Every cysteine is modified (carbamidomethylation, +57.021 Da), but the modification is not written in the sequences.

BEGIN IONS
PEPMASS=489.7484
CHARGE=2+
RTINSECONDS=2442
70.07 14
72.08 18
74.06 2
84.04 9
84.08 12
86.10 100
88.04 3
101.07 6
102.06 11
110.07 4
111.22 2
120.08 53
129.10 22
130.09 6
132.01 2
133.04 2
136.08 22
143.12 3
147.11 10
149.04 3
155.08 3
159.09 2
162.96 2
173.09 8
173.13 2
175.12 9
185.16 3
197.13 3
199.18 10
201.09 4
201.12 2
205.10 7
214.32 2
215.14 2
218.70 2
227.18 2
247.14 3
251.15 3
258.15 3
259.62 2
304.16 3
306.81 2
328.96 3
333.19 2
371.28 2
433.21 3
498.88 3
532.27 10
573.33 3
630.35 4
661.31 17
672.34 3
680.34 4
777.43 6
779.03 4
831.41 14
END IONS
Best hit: FGIEVEER, probability 99%
Mods: none; Calculated monoisotopic mass: 977.4818 Da; Bonds covered: 7 of 7; Protein match: phenylalanine--tRNA ligase (GSPATT00000605001, A0CJC7); Location: 31-38; Precursor neutral mass: 977.482 Da; Order not fixed by the main ion series: none
Matched peaks: 86.10 = imm(L/I), 120.08 = imm(F), 72.08 = imm(V), 661.31 = y5, 831.41 = y7, 102.06 = imm(E), 532.27 = y4, 175.12 = y1, 84.04 = imm(E-H2O), 205.10 = b2, 433.21 = y3, 304.16 = y2

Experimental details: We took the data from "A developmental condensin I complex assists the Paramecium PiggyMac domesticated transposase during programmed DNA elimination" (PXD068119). Origin (species): Paramecium tetraurelia. Protein digestion was performed with trypsin. Instrument | timsTOF Pro 2.